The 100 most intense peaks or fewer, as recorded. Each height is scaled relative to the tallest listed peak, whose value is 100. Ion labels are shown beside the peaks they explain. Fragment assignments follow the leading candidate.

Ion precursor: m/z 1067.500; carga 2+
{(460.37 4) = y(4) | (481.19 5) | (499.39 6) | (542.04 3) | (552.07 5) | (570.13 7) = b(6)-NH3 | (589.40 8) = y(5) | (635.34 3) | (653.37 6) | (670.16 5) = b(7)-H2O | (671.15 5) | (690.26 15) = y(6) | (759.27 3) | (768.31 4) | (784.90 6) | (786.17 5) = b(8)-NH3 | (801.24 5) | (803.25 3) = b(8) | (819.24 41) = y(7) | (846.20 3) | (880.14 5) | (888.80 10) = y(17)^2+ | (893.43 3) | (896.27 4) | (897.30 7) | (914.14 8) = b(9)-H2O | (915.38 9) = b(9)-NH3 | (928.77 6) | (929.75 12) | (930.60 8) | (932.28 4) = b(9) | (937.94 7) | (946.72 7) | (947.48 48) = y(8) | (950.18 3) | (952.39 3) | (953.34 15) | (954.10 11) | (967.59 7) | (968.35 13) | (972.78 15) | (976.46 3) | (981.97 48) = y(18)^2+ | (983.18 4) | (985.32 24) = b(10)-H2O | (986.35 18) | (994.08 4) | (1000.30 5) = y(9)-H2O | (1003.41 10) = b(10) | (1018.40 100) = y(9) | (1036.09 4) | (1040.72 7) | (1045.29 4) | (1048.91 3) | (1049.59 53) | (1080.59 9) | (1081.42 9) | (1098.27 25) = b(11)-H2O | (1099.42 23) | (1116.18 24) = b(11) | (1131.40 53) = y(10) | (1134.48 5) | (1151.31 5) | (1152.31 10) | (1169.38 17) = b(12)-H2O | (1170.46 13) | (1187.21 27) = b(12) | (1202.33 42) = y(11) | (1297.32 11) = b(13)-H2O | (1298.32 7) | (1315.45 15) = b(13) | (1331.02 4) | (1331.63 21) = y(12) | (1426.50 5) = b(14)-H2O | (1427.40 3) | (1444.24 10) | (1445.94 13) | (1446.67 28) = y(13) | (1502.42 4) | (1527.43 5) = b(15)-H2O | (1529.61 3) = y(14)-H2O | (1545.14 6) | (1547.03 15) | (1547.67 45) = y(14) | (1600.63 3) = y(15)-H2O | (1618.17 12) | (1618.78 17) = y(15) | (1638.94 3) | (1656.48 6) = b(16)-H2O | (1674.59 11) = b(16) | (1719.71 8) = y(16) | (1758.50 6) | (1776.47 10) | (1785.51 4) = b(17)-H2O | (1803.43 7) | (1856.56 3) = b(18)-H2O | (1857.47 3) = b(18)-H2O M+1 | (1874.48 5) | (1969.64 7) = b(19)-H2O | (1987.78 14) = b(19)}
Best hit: GNWGTATDEALAQETEEALK - very high, 99%
PTMs: none; Calculated mass: 2132.9862 Da; Cleavages seen: 16 of 19; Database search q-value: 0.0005

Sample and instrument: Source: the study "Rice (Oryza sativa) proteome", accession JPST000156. The sample was obtained from Oryza sativa. Shotgun proteogenomics of undifferentiated cultured rice cells to build a proteome database that maps peptides to the rice genome and finds novel gene features. Tryptic digests were analysed unfractionated or after strong cation exchange or isoelectric focusing fractionation. Recorded for this sample: material: undifferentiated cultured cells; extract: tryptic digest; fraction: SCX fraction 1. Protease used: trypsin. The peptides were measured on LTQ Orbitrap. Fragment m/z values are accurate only to about 0.5.